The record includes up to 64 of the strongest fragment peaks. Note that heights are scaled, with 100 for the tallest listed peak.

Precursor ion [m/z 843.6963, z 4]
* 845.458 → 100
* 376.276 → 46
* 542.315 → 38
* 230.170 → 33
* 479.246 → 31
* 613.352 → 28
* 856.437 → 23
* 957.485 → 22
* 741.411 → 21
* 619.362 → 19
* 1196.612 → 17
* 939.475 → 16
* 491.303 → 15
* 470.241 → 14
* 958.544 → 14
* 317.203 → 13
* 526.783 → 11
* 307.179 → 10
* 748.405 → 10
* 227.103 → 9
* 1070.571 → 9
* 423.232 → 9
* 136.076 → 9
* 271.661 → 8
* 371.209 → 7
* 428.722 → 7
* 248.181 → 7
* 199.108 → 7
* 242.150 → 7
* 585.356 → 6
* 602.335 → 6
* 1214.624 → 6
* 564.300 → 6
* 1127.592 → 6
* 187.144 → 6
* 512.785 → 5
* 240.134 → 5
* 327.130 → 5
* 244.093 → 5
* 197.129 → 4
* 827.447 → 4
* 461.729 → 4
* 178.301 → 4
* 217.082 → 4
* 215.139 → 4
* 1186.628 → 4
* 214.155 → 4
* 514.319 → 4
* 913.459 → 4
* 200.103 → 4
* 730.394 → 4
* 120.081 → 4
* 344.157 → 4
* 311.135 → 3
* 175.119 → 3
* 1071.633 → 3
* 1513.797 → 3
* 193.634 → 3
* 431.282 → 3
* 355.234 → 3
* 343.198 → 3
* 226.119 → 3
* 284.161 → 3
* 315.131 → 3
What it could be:
#1 [+229.1629]-SPQAQDTLGSLAGGQTGC[+57.0215]TIQLLPEQDK[+229.1629] [99%]
Mods: a TMT 6/10/11-plex tag on the N-terminus, carbamidomethylation on C18 and a TMT 6/10/11-plex tag on K28
Calculated mass: 3370.7444 Da
Mass error: +3.5 ppm
Matched intensity: 77%
Bond coverage: 16 of 27
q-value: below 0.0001
Peaks accounted for:
y1+ 376.276
y2+ 491.303
y3+ 619.362
y4+ 748.405
y5+ 845.458
y5++ 423.232
y6+ 958.544
y7+ 1071.633
b1+ 317.203
b3+ 542.315
b4+ 613.352
b5+ 741.411
b6+ 856.437
b7+ 957.485
b8+ 1070.571
b9+ 1127.592
b10+ 1214.624
y3-NH3+ 602.335
y4-H2O+ 730.394
y5-H2O+ 827.447
b7-H2O+ 939.475
b10-H2O+ 1196.612
a3+ 514.319
a4+ 585.356
a10+ 1186.628
int TL-CO 187.144
int TL-H2O 197.129
int PE-CO 199.108
int QA 200.103
int IQ-CO 214.155
int TL 215.139
int DT 217.082
int PQ 226.119
int PE 227.103
int IQ 242.150
int QD 244.093
int AQD 315.131
int TIQ 343.198
int GGQT 344.157
int IQL 355.234
tag ion 230.170

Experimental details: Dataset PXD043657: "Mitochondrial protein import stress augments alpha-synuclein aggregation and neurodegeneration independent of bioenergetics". The sample material stems from Mus musculus. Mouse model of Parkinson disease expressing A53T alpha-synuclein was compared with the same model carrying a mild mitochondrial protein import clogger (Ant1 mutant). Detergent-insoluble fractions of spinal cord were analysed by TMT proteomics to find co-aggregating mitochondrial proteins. Recorded for this sample: material: spinal cord, Triton X-100 insoluble fraction; extract: 0.5% Triton X-100 insoluble fraction. enzyme=trypsin. Analysis was carried out on Orbitrap Fusion Lumos.